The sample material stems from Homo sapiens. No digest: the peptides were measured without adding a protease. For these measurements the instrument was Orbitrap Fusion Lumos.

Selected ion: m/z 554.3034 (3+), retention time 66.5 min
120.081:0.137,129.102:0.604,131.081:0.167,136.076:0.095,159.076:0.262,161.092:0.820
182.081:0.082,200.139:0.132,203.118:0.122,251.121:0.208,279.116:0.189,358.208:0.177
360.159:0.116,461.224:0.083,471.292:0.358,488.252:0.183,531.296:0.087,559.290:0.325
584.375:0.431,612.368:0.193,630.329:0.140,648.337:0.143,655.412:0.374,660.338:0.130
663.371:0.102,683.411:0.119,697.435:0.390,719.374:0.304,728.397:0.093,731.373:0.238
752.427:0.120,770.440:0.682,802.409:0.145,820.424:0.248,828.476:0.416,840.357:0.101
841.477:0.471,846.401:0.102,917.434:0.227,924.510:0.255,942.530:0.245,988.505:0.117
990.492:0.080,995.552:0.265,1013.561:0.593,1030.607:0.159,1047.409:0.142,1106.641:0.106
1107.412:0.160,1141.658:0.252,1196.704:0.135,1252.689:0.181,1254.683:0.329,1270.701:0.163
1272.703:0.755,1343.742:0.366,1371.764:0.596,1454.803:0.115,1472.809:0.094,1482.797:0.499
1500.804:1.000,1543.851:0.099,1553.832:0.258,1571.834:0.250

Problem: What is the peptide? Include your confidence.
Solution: SAAKILADATAKMVEAA [99%]

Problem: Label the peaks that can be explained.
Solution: 161.092 is y2; 648.337 is y6; 719.374 is y7; 820.424 is y8; 159.076 is b2; 358.208 is b4; 471.292 is b5; 584.375 is b6; 655.412 is b7; 770.440 is b8; 841.477 is b9; 942.530 is b10; 1013.561 is b11; 1141.658 is b12; 1272.703 is b13; 1371.764 is b14; 1500.804 is b15; 1571.834 is b16; 630.329 is y6-H2O; 802.409 is y8-H2O; 752.427 is b8-H2O; 924.510 is b10-H2O; 995.552 is b11-H2O; 1254.683 is b13-H2O; 1482.797 is b15-H2O; 1553.832 is b16-H2O; 131.081 is a2; 1472.809 is a15; 1543.851 is a16; 200.139 is internal-AK; 360.159 is internal-MVE; 488.252 is internal-KMVE

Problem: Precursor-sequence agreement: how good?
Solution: Compared with the calculated m/z (554.3028), the error amounts to +1.1 ppm.

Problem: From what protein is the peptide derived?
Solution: Talin-1 (TLN1, Q9Y490), residues 858 to 874.

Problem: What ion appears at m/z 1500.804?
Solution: The signal at m/z 1500.804 is annotated b15: the first 15 residues (SAAKILADATAKMVE), charge 1+.